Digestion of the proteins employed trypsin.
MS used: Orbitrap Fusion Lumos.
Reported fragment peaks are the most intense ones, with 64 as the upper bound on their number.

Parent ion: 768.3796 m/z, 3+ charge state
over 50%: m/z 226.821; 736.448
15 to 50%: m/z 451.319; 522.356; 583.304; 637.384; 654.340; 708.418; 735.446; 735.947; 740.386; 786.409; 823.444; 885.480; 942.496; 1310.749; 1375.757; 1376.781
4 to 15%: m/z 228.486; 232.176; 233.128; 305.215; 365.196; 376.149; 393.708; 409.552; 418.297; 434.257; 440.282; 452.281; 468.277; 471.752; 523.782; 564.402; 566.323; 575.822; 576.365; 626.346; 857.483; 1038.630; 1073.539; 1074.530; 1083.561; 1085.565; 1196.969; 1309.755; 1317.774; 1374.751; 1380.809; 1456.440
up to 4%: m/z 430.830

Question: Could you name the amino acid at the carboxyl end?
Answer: It is lysine (K).

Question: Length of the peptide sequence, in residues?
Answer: 15 residues long.

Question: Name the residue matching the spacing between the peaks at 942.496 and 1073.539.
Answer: The separation is 131.043, consistent with methionine (M) at residue mass 131.040.

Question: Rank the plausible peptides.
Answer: (tmtpro)-FNYGVGMM(ox)PYDADAK(tmtpro) 95%

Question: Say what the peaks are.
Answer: y1 = 451.319; b6 = 942.496; b4 = 786.409; y2 = 522.356; y5 = 823.444; y4 = 708.418; y3 = 637.384; b5 = 885.480; y7 = 1083.561; b2 = 566.323; internal PYD = 376.149; intact tag = 305.215; b7 = 1073.539; b1 = 452.281; a5 = 857.483

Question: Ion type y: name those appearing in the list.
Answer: y1, y2, y3, y4, y5 and y7.

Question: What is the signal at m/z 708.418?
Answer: m/z 708.418 is y4: the last 4 residues (ADAK), charge 1+.

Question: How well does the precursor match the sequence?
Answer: The mass error is -3.9 ppm, as the calculated m/z is 768.3826.